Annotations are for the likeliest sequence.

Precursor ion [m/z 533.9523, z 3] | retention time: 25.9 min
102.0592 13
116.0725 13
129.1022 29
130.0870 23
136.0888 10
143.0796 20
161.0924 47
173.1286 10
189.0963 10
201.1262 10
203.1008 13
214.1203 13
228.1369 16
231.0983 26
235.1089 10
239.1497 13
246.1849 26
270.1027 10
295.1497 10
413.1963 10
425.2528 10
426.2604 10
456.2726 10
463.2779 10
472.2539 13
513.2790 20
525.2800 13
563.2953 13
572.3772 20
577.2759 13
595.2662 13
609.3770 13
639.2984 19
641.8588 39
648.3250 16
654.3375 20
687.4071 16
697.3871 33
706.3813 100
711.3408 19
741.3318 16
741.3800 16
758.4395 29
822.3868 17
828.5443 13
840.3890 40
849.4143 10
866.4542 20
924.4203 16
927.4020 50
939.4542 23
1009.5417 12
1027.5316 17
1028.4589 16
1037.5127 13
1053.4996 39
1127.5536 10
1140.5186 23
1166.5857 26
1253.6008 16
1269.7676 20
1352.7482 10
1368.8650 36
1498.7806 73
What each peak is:
246.1849	y2 +VK
572.3772	y5 +VNL
687.4071	y6 +D
758.4395	y7 +A
1027.5316	y10 +GPD
641.8588	y12^2 +VR
706.3813	y13^2 +E
1498.7806	y14 +S
1028.4589	b10
1127.5536	b11 +V
129.1022	y1-H2O
130.0870	y1-NH3
456.2726	y4-NH3
1009.5417	y10-H2O
697.3871	y13-H2O^2
741.3800	y14-NH3^2
413.1963	b8-NH3^2
161.0924	a2
472.2539	internal SEVR
Sequence: TSEVRGPDADVNLVK
Confidence in the match: 99%
Formula: C67H114N20O25
From protein: AHNK protein (A0A8C2HH63)
Location: 195-209
Stretches of unproven order: V4-R5, G6-D8, N12-L13, V14-K15

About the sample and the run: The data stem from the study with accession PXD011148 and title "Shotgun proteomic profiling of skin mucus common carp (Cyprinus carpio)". Sample source (organism): Cyprinus carpio. Sample conditions: material: skin mucus; treatment: Ichthyophthirius multifiliis exposure by cohabitation; time: 1 day post-exposure; group: exposed 1 day. The digestion used trypsin. Acquired on TripleTOF 5600.